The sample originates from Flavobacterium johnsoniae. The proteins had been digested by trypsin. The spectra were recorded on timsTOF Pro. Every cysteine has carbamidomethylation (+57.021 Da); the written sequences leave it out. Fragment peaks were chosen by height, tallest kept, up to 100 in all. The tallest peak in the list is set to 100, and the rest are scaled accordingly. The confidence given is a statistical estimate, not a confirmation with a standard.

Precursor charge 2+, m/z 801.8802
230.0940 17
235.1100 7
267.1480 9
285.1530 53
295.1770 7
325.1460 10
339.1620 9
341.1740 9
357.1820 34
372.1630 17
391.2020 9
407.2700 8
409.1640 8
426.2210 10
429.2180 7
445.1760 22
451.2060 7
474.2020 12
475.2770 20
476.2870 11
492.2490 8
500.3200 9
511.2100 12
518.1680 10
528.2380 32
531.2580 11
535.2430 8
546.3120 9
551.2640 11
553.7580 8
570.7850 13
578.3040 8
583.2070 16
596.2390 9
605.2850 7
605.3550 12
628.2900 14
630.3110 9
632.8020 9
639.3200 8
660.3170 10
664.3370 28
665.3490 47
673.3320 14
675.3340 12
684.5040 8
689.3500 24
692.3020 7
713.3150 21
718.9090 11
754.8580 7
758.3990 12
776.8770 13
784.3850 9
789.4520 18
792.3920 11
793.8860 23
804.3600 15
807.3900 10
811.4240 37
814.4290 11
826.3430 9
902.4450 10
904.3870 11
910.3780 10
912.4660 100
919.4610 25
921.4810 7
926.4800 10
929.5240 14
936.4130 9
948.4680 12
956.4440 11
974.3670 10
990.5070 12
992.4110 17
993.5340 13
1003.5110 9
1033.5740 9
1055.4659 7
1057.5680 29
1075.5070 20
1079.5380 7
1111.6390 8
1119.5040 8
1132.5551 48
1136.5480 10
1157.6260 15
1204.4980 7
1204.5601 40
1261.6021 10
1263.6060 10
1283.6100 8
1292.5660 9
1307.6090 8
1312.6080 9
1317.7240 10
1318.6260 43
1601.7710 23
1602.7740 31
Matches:
#1 NGIGEGYTFPCLFK 80%
#2 NGLGEGYTFPCLFK 15%
Observed mass: 1601.746 Da
Peak annotations, assuming the first: {"267.1480": "b3-H2O", "285.1530": "b3", "325.1460": "b4-NH3", "407.2700": "y3", "511.2100": "b6-NH3", "528.2380": "b6", "664.3370": "y5", "811.4240": "y6", "912.4660": "y7", "1075.5070": "y8", "1132.5551": "y9", "1261.6021": "y10", "1292.5660": "b12-NH3", "1318.6260": "y11", "1602.7740": "p"}